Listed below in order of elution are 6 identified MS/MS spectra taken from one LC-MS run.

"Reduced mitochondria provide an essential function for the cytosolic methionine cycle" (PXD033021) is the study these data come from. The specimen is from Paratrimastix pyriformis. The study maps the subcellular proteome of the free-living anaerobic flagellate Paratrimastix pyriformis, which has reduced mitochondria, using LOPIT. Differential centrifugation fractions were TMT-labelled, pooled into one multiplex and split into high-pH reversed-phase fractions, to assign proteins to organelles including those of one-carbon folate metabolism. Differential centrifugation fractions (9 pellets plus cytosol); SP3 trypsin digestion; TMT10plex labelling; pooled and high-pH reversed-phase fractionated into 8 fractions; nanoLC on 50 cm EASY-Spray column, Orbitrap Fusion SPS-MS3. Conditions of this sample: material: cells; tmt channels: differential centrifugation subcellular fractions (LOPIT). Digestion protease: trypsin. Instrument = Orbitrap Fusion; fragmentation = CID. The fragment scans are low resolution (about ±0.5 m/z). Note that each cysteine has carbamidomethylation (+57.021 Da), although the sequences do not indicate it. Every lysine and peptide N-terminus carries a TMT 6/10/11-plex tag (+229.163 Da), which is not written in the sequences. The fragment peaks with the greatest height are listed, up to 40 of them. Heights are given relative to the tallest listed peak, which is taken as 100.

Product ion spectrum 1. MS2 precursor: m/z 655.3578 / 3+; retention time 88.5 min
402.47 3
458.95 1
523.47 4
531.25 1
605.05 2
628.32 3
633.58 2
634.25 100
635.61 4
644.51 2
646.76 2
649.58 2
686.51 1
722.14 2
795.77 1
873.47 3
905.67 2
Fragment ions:
523.47: b5 2+
402.47: b3 2+
649.58: precursor-H2O 3+
605.05: b6 2+
Ranked matches:
1. KSEIEYYAM[Oxidation]LSR (probable)

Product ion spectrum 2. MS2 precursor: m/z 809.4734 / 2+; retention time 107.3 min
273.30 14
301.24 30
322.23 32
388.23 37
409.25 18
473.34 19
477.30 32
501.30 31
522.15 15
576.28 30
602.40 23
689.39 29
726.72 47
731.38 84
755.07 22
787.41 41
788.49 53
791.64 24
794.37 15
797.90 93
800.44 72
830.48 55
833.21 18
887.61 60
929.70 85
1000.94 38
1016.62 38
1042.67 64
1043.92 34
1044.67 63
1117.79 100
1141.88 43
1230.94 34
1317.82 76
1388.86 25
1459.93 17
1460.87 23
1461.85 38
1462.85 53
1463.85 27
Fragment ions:
1117.79: y11
929.70: b7
731.38: b5
1317.82: y13
800.44: precursor-H2O 2+
1042.67: b8
887.61: y9
830.48: b6
788.49: y8
1141.88: b9
1016.62: y10
388.23: b2
1230.94: y12
477.30: y5
501.30: b3
576.28: y6
301.24: b1
689.39: y7
602.40: b4
473.34: a3
273.30: a1
Ranked matches:
1. ASITEVVLVGGSTR (confident)

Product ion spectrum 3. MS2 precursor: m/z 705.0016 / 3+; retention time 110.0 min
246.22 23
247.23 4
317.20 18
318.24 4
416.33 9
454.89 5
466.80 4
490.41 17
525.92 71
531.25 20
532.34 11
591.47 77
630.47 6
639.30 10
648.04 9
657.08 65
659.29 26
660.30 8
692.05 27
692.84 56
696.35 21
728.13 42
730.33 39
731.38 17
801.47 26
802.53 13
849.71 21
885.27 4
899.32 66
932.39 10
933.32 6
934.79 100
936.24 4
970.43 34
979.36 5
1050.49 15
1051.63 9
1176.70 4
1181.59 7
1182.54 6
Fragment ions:
934.79: b16 2+
591.47: b9 2+
525.92: b8 2+
899.32: b15 2+
657.08: b10 2+
728.13: b12 2+
730.33: y7
970.43: b17 2+
659.29: y6
801.47: y8
246.22: y2
849.71: b14 2+
531.25: y5
317.20: y3
731.38: y7 isotope
490.41: b7 2+
1050.49: b8
802.53: y8 isotope
932.39: y9
416.33: y4
648.04: b10-H2O 2+ or b4
1051.63: b8 isotope
660.30: y6 isotope
1181.59: b9
933.32: y9 isotope
630.47: b4-H2O
454.89: b6 2+
979.36: b7
885.27: y17 2+
466.80: y9 2+
Ranked matches:
1. DESSPYAAMMAAQDVAAR (confident)

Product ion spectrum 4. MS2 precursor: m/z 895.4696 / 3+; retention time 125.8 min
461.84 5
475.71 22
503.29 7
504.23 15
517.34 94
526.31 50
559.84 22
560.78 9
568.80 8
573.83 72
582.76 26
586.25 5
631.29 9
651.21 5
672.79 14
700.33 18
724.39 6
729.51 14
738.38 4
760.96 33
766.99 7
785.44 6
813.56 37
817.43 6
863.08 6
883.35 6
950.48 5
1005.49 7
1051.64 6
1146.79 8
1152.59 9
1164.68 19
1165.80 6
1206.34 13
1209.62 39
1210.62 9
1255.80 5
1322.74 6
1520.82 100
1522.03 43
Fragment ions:
1520.82: y13
526.31: b7 2+
1209.62: y10
813.56: b5
760.96: y13 2+
582.76: b8 2+
475.71: b6 2+
1164.68: b8
700.33: b4
729.51: b11-H2O 2+
672.79: b10-H2O 2+
1206.34: b19 2+
631.29: y5
1152.59: y9
1210.62: y10 isotope
1146.79: b8-H2O
1005.49: y8
766.99: b12 2+
503.29: y8 2+
1051.64: b7
817.43: y14 2+
1322.74: y11
1165.80: b8 isotope
785.44: a5
950.48: b6
1255.80: b20 2+
586.25: b3
738.38: b11 2+
Ranked matches:
1. LNENIHTIPTIGFNMEEVEVR (confident)

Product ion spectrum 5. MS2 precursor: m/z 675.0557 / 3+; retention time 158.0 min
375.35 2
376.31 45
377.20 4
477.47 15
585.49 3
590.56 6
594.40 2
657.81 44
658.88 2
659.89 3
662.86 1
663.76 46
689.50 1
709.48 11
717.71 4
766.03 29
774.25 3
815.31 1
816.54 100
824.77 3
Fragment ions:
376.31: y1
477.47: y2
590.56: y3
377.20: y1 isotope
717.71: b11 2+
824.77: b13 2+
774.25: b12 2+
585.49: b9-H2O 2+
Ranked matches:
1. LFAPEELSAM[Oxidation]VLTK (probable)

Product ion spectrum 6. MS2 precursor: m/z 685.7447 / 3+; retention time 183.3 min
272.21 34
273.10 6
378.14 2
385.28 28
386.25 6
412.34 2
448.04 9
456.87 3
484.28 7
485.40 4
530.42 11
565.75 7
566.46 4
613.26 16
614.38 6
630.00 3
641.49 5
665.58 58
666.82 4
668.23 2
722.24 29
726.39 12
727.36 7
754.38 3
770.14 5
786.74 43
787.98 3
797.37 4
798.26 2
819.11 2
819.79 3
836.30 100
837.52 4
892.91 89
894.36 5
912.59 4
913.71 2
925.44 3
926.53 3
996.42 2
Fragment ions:
836.30: b14 2+
892.91: b15 2+
665.58: b11 2+
786.74: b13 2+
272.21: y2
722.24: b12 2+
385.28: y3
613.26: y5
726.39: y6
530.42: b8 2+
484.28: y4
614.38: y5 isotope
386.25: y3 isotope
641.49: b4
912.59: b7
797.37: y7
754.38: b5
630.00: b10 2+
925.44: y8
798.26: y7 isotope
913.71: b7 isotope
Ranked matches:
1. GQLIISAFAQALEVIPR (confident)